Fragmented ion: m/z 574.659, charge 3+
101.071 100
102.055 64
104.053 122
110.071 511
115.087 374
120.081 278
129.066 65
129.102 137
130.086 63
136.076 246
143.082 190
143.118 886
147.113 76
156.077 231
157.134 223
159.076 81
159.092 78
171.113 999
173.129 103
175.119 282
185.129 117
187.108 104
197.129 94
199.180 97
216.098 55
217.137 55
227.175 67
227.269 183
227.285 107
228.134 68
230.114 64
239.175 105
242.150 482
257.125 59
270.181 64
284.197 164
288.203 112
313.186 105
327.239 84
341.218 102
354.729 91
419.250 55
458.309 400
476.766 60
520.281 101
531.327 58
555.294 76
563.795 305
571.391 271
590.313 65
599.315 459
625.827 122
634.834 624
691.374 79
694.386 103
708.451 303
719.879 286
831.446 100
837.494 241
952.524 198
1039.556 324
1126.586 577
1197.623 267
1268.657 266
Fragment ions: 175.119 (y1+), 288.203 (y2+), 458.309 (y4+), 571.391 (y5+), 708.451 (y6+), 354.729 (y6++), 837.494 (y7+), 419.250 (y7++), 952.524 (y8+), 476.766 (y8++), 1039.556 (y9+), 520.281 (y9++), 1126.586 (y10+), 563.795 (y10++), 1197.623 (y11+), 599.315 (y11++), 1268.657 (y12+), 634.834 (y12++), 691.374 (y13++), 719.879 (y14++), 171.113 (b2+), 284.197 (b3+), 341.218 (b4+), 590.313 (y11-H2O++), 625.827 (y12-H2O++), 143.118 (a2+), 115.087 (internal-AA-CO), 143.082 (internal-AA), 157.134 (internal-AI-CO), 159.076 (internal-AS), 185.129 (internal-AI), 199.180 (internal-LL-CO), 227.175 (internal-LL), 230.114 (internal-AAS), 242.150 (internal-AIG), 313.186 (internal-GIAA), 102.055 (imm. E), 110.071 (imm. H)
Proposed sequence: VAIGIAASSDEHLGLLR
Reliability: 0.99
Runners-up: n/a
Calculated mass: 1720.9472 Da; Matched intensity: 78%; Bond coverage: 14 of 16; Termini: one end was not made by the enzyme

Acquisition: The proteins had been digested by trypsin. Fragmentation was done with HCD.